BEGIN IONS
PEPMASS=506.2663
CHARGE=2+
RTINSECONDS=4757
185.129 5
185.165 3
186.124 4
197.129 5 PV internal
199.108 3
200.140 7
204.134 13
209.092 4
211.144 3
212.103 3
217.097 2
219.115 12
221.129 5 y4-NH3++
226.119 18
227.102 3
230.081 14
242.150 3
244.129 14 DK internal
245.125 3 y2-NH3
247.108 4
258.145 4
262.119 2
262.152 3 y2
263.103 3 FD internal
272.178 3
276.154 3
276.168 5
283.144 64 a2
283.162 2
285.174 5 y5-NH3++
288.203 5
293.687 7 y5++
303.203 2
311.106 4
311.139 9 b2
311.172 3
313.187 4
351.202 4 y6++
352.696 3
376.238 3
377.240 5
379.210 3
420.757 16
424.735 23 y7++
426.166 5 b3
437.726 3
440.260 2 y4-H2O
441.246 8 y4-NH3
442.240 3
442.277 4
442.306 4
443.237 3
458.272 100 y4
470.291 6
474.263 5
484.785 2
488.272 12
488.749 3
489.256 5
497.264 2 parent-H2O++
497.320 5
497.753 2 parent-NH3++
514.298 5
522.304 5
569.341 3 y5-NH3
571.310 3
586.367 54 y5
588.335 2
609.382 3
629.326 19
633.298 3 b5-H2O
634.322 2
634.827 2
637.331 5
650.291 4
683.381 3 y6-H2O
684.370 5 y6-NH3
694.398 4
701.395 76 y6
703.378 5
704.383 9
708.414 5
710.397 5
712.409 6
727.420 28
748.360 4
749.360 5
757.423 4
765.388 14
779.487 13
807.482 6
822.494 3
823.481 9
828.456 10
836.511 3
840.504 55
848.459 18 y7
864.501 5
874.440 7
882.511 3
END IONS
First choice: YFDKPVSR
Probability: 98%
Competing matches: none in contention
PTMs: none | Calculated mass: 1010.5185 Da | Share of listed intensity explained: 47% | Bonds covered: 5 of 7 | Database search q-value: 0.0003 | Taxon: Chlorobaculum tepidum | Observed mass: 1010.518 Da | Residues the ladder does not order: P5-V6, S7-R8

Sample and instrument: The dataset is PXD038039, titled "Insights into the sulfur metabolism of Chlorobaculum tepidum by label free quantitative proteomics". Species of origin: Chlorobaculum tepidum TLS. Experimental condition: material: whole cell lysate; time: 40 hours post incubation. Peptides were produced with trypsin as the protease. These are HCD spectra.